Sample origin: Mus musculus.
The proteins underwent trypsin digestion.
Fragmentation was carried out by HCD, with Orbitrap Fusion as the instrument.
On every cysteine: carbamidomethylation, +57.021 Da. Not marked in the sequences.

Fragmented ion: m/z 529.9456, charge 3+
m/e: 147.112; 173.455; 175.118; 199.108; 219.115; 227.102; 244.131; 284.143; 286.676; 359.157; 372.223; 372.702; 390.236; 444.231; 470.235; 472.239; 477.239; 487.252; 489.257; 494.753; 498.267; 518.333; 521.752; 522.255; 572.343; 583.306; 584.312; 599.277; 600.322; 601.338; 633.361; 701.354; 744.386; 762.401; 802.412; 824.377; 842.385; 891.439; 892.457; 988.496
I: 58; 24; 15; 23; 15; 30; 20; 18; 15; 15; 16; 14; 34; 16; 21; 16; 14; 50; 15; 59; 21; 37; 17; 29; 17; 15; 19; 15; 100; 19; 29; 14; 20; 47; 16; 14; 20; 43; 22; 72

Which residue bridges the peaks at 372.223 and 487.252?
Gap of 115.029 observed, consistent with residue mass 115.027 for aspartate (D).

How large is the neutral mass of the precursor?
Multiplying (m/z − 1.00728) by 3 gives a neutral mass of 1586.815 Da.

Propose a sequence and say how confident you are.
#1 KKDDIPEEDKGSVK | 0.99

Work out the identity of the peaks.
988.496 = y9+ | 494.753 = y9++ | 147.112 = y1+ | 487.252 = b4+ | 762.401 = y7+ | 891.439 = y8+ | 518.333 = y5+ | 390.236 = y4+ | 227.102 = PE internal | 633.361 = y6+ | 199.108 = PE-CO internal | 744.386 = y7-H2O+ | 244.131 = b4++ | 472.239 = KDDI internal | 372.223 = b3+ | 359.157 = KDD internal | 583.306 = b5-NH3+ | 372.702 = y7-H2O++

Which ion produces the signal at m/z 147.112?
The peak at m/z 147.112 belongs to y1+, i.e. the last residue (K), charge 1+.

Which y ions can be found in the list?
y1, y4, y5, y6, y7, y8 and y9.

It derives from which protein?
Protein FRG1 (Frg1, P97376), residues 190 to 203.